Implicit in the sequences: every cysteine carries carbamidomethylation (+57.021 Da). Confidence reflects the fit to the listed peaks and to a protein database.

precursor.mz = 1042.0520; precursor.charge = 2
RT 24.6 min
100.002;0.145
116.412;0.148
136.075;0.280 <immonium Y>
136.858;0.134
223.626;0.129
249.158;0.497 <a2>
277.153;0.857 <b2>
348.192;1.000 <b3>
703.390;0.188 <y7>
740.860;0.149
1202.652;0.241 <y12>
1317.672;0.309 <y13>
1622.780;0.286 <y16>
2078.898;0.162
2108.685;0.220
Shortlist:
#1 YLAIGTFDGTVELLDIASGK (prob. 0.90)
PTMs: none; Chemical formula: C95H151N21O31; Calculated monoisotopic mass: 2082.0885 Da; Mass error: +0.5 ppm; Matched intensity: 77%; Bond coverage: 6 of 19; From protein: WD40 repeat-containing protein (DDB_G0293070, Q54CB5); Species: Dictyostelium discoideum; Neutral mass: 2082.089 Da; Residues the ladder does not order: Y1-L2, G5-F7, G9-L13, L14-K20

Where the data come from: The study covers Dictyostelium discoideum and Salmonella enterica subsp. enterica serovar Typhimurium str. 14028S. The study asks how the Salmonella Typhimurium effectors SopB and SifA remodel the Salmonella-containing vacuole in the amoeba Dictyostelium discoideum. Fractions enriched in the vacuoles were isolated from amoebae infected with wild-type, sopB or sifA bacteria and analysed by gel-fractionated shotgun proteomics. Sample details: fraction: gel slice 2. The protease used was trypsin. Mass spectrometer: Q Exactive. Fragmentation method: HCD.